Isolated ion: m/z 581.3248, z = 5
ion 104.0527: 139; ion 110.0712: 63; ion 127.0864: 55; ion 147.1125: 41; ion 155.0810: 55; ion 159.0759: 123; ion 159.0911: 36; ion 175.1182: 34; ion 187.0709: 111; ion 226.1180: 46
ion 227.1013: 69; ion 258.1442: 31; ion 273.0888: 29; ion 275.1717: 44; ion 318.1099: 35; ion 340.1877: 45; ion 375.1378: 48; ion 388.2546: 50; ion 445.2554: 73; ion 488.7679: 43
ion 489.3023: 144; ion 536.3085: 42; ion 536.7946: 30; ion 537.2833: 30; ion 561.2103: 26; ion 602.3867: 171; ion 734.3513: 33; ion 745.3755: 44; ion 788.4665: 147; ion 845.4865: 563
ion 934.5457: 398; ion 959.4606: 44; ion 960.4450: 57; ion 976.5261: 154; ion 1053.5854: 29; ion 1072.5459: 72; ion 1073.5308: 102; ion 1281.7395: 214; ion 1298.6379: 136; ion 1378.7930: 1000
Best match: GPALAEHPGELPELLPPIHPGLLHLER
Estimated confidence: probable
Close rivals: none
Monoisotopic mass: 2901.5865 Da | Cleavages seen: 10 of 26 | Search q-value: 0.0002 | Residues whose order the peaks leave open: G1-P2, L4-E10, P12-E13, P17-I18, P20-E26
Annotation: y1 at 175.1182, y8 at 934.5457, y9^2 at 536.3085, y11 at 1281.7395, y12 at 1378.7930, b2 at 155.0810, b3 at 226.1180, b10 at 959.4606, b11 at 1072.5459, b13 at 1298.6379, y4-NH3 at 537.2833, y9-H2O at 1053.5854, a2 at 127.0864, GE-CO internal at 159.0759, GE internal at 187.0709, PE internal at 227.1013, ELP internal at 340.1877, PPIH internal at 445.2554, immonium H at 110.0712

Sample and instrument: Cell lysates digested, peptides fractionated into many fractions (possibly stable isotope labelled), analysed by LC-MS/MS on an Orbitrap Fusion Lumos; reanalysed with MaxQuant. The sample: material: cells. Proteins were subjected to digestion with trypsin. MS/MS acquired on Orbitrap Fusion Lumos.